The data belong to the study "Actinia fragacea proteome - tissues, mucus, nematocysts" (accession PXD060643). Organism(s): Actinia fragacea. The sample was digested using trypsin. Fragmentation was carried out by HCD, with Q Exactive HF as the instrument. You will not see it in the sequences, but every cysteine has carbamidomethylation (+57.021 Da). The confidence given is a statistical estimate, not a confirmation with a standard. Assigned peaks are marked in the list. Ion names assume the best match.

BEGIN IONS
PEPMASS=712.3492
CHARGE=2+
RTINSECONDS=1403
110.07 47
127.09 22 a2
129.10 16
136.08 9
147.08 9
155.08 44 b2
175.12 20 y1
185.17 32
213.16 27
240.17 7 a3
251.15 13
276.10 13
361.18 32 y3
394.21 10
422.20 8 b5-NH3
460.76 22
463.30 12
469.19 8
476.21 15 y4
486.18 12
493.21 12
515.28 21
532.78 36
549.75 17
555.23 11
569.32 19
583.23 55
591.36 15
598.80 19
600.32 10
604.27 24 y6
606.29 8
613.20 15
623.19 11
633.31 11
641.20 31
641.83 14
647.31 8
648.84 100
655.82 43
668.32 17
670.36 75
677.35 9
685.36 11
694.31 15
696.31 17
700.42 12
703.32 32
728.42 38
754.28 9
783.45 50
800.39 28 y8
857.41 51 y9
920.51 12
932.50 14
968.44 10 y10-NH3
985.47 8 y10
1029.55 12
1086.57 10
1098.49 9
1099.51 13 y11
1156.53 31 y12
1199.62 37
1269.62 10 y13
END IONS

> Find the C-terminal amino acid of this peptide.
R (arginine).

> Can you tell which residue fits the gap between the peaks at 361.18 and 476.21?
Gap of 115.03 observed, consistent with residue mass 115.03 for asparagine (N) with deamidation.

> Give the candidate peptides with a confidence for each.
* GPIGNQGPVGAN[+0.9840]GER - 99%

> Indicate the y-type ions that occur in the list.
y1, y3, y4, y6, y8, y9, y10, y11, y12 and y13.

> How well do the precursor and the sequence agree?
Calculation gives m/z 712.3499, hence an error of -0.9 ppm.

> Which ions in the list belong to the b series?
b2.